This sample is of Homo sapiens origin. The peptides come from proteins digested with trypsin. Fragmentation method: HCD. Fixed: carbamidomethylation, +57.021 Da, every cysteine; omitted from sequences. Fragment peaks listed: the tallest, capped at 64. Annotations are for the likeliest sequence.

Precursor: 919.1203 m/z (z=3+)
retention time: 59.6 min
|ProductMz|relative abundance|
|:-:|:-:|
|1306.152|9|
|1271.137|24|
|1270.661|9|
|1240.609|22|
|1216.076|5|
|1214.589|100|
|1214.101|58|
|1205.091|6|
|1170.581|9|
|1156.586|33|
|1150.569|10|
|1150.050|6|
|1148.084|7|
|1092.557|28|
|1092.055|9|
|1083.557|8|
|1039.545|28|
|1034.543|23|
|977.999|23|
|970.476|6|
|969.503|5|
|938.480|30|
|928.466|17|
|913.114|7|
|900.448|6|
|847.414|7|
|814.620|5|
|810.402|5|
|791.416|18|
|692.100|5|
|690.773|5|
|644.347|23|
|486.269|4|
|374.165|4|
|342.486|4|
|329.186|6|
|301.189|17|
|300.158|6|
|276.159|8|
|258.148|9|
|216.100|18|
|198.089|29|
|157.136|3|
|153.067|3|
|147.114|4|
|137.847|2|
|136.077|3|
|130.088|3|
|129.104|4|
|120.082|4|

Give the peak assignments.
y1+ +K 147.114
y2+ +E 276.159
y5+ +PRD 644.347
y6+ +F 791.416
y7+ +F 938.480
y8+ +T 1039.545
y9+ +M 1170.581
y15++ 928.466
y16++ +V 977.999
y17++ +I 1034.543
y18++ +D 1092.055
y19++ +E 1156.586
y20++ +D 1214.101
y22++ +AI 1306.152
b3+ +GSA 216.100
b4+ +I 329.186
b9+ 900.448
b22++ 1240.609
y1-H2O+ 129.104
y1-NH3+ 130.088
y2-H2O+ 258.148
y3-NH3+ 374.165
y20-H2O++ 1205.091
b3-H2O+ 198.089
a4+ 301.189
parent-H2O+++ 913.114
int(AID) 300.158
F immonium 120.082

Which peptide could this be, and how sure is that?
GSAIDEDIVTRVAEEMTFFPRDEK [confident, 99%]

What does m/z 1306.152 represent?
m/z 1306.152 is identified as y22++, representing the last 22 residues (AIDEDIVTRVAEEMTFFPRDEK), charge 2+.